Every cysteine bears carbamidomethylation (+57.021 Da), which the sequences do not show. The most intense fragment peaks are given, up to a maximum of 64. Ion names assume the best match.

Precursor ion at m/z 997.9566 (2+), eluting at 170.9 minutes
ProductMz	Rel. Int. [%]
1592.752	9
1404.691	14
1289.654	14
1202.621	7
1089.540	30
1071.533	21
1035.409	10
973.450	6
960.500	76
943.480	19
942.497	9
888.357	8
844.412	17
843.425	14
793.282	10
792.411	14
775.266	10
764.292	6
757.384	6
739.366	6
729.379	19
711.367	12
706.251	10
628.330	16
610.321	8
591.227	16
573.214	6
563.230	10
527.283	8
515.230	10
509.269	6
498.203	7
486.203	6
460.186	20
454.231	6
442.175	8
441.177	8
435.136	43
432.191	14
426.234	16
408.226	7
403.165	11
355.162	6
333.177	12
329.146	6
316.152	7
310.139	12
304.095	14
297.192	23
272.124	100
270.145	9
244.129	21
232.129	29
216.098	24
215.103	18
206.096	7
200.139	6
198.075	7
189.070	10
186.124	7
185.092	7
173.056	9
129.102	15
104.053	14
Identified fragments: M immonium 104.053; b2 173.056; int MG 189.070; int AK 200.139; y2-17 215.103; int TN 216.098; y2 232.129; a3 244.129; b3 272.124; int PAK 297.192; int GMN(deam) 304.095; y3-17 316.152; y3 333.177; b4 403.165; int EPAK 426.234; a5 432.191; int MGMN(deam) 435.136; b5-18 442.175; b5 460.186; int PAKET 527.283; a6 563.230; b6-18 573.214; b6 591.227; int PAKETT 628.330; b7 706.251; b8-18 775.266; y7 792.411; b8 793.282; b9-18 888.357; y9-18 942.497; y9-17 943.480; y9 960.500; b10 1035.409; y10-18 1071.533; y10 1089.540; y11 1202.621; y12 1289.654; y13 1404.691; y15 1592.752
First choice: DGVMGMN(deam)SIEPAKETTTNV
Confidence in the match: very strong, 99%
Monoisotopic mass: 1993.8973 Da
Error: +0.7 ppm
Matched intensity: 76%
Order not shown by the fragments: D1-G2, P11-A12, K13-T16, N18-V19

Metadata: The sample under study is from Homo sapiens. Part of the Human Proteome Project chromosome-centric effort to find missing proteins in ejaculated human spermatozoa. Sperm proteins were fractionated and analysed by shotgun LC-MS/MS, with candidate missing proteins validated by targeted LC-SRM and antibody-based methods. Experimental condition: material: ejaculated spermatozoa. Peptides were fragmented with HCD.